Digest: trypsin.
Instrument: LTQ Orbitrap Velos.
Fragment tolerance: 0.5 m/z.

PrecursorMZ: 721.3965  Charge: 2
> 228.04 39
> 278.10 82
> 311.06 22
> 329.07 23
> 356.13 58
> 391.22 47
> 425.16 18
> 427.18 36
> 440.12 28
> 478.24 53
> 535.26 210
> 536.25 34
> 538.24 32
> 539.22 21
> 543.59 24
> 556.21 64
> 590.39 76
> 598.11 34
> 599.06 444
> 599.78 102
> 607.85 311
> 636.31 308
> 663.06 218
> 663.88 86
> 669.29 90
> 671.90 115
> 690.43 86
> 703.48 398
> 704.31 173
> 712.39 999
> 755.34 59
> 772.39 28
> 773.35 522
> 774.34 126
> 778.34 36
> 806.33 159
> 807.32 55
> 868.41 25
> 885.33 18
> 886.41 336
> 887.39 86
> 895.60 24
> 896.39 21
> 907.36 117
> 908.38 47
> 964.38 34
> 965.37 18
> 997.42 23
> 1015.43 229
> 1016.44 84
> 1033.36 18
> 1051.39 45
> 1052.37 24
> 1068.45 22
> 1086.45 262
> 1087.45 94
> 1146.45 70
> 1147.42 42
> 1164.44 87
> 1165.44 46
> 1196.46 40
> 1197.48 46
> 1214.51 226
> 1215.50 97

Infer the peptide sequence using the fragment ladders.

At charge 2+, a precursor m/z of 721.3965 gives a neutral mass of 1440.778 Da.

y ions in order from the C-terminus, measured from water plus a proton (19.018):
y2 278.10: +259.08 = a gap that may be C(+57.02) + V, or K/Q + M (this step gives no order)
y3 391.22: +113.12 = L/I
y4 478.24: +87.02 = S
y5 535.26: +57.02 = G
y6 636.31: +101.05 = T
y7 773.35: +137.04 = H
y8 886.41: +113.06 = L/I
y9 1015.43: +129.02 = E
y10 1086.45: +71.02 = A
y11 1214.51: +128.06 = K/Q
From the end of the y ladder to the whole peptide (MH+): 227.28 = a gap that may be A + R, or K/Q + V, or L/I + N (this step gives no order)

b-ion ladder, read starting at the N-terminus, from a single proton (1.007):
b2 228.04: +227.03 = a gap that may be A + R, or K/Q + V, or L/I + N (this step gives no order)
b3 356.13: +128.09 = K/Q
b4 427.18: +71.05 = A
b5 556.21: +129.03 = E
b6 669.29: +113.08 = L/I
b7 806.33: +137.04 = H
b8 907.36: +101.03 = T
b9 964.38: +57.02 = G
b10 1051.39: +87.01 = S
b11 1164.44: +113.05 = L/I
From the last b ion up to MH+ less water: 259.34 = a gap that may be C(+57.02) + V, or K/Q + M (this step gives no order)

Partial sequence: (227.03 Da)(K/Q)AELHTGSL(259.08 Da). L is written for L/I.

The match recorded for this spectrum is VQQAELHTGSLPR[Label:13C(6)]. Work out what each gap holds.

- VQ: calculated 227.127, observed 227.03
- PR[Label:13C(6)]: calculated 259.174, observed 259.08
Peptide mass: 1440.778 Da (calculated).

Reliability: 99%
Peaks accounted for:
712.39: parent-H2O²⁺
773.35: y7
886.41: y8
607.85: y11²⁺
636.31: y6
1086.45: y10
1015.43: y9
1214.51: y11
535.26: y5
806.33: b7
774.34: y7 isotope
907.36: b8
671.90: y12²⁺
1215.50: y11 isotope
1087.45: y10 isotope
669.29: b6
1164.44: b11
887.39: y8 isotope
1016.44: y9 isotope
278.10: y2
1146.45: b11-H2O
556.21: b5
755.34: y7-H2O
356.13: b3
807.32: b7 isotope
478.24: y4
908.38: b8 isotope
391.22: y3
1165.44: b11 isotope
1197.48: y11-NH3
1051.39: b10
1196.46: y11-H2O
228.04: b2
427.18: b4
778.34: a7
964.38: b9
536.25: y5 isotope
538.24: b5-H2O
868.41: y8-H2O
1052.37: b10 isotope
997.42: y9-H2O
1068.45: y10-H2O
965.37: b9 isotope
1033.36: b10-H2O